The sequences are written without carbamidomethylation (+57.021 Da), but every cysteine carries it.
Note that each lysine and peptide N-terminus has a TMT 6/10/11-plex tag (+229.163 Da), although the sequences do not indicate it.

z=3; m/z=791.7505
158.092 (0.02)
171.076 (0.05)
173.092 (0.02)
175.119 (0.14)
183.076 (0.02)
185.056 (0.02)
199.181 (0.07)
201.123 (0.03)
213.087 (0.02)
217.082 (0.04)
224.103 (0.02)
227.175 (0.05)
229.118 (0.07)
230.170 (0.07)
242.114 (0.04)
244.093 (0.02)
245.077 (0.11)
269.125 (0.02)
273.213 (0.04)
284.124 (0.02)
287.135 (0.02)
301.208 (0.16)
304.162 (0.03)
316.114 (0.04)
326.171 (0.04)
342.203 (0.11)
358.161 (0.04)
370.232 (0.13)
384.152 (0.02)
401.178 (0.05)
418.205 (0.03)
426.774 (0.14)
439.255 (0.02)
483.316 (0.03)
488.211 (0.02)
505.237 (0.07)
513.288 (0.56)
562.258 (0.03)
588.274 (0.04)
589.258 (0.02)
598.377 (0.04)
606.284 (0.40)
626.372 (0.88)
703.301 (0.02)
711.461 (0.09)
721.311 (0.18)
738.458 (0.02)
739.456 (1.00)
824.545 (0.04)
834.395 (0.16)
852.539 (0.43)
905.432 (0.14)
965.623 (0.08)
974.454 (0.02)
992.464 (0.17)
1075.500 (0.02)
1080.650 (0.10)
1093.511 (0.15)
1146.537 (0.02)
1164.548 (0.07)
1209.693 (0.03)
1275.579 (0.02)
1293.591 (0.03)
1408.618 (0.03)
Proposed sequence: APDIILLDEATSALDTSNER
Estimated confidence: 0.99
Molecular formula: C98[13C]4H170N25[15N]O38 | Error: +1.0 ppm | Intensity explained: 92% | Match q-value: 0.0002 | From protein: ATP-binding cassette sub-family B member 6 (Abcb6, O70595) | Protein positions: 744-763 | Species: Rattus norvegicus | Measured neutral mass: 2372.230 Da
Marked peaks:
158.092 (0.02) <y1-NH3+>
171.076 (0.05) <unknown>
173.092 (0.02) <internal-AT>
175.119 (0.14) <y1+>
183.076 (0.02) <unknown>
185.056 (0.02) <unknown>
199.181 (0.07) <internal-II-CO>
201.123 (0.03) <internal-DI-CO>
213.087 (0.02) <internal-PD>
217.082 (0.04) <internal-DT>
224.103 (0.02) <unknown>
227.175 (0.05) <internal-II>
229.118 (0.07) <internal-DI>
230.170 (0.07) <cleaved tag>
242.114 (0.04) <unknown>
244.093 (0.02) <internal-NE>
245.077 (0.11) <internal-DE>
269.125 (0.02) <unknown>
273.213 (0.04) <a1+>
284.124 (0.02) <unknown>
287.135 (0.02) <y2-NH3+>
301.208 (0.16) <b1+>
304.162 (0.03) <y2+>
316.114 (0.04) <internal-DEA>
326.171 (0.04) <internal-PDI>
342.203 (0.11) <internal-DII>
358.161 (0.04) <internal-LDE>
370.232 (0.13) <unknown>
384.152 (0.02) <unknown>
401.178 (0.05) <y3-NH3+>
418.205 (0.03) <y3+>
426.774 (0.14) <unknown>
439.255 (0.02) <internal-PDII>
483.316 (0.03) <unknown>
488.211 (0.02) <y4-NH3+>
505.237 (0.07) <y4+>
513.288 (0.56) <b3+>
562.258 (0.03) <unknown>
588.274 (0.04) <y5-H2O+>
589.258 (0.02) <y5-NH3+>
598.377 (0.04) <a4+>
606.284 (0.40) <y5+>
626.372 (0.88) <b4+>
703.301 (0.02) <y6-H2O+>
711.461 (0.09) <a5+>
721.311 (0.18) <y6+>
738.458 (0.02) <unknown>
739.456 (1.00) <b5+>
824.545 (0.04) <a6+>
834.395 (0.16) <y7+>
852.539 (0.43) <b6+>
905.432 (0.14) <y8+>
965.623 (0.08) <b7+>
974.454 (0.02) <y9-H2O+>
992.464 (0.17) <y9+>
1075.500 (0.02) <y10-H2O+>
1080.650 (0.10) <b8+>
1093.511 (0.15) <y10+>
1146.537 (0.02) <y11-H2O+>
1164.548 (0.07) <y11+>
1209.693 (0.03) <b9+>
1275.579 (0.02) <y12-H2O+>
1293.591 (0.03) <y12+>
1408.618 (0.03) <y13+>

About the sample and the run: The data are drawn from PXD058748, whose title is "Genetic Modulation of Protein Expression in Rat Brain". This one is from Rattus norvegicus. The sample: material: whole brain. Proteins were cut into peptides with trypsin. Which instrument and fragmentation? Orbitrap Fusion and HCD.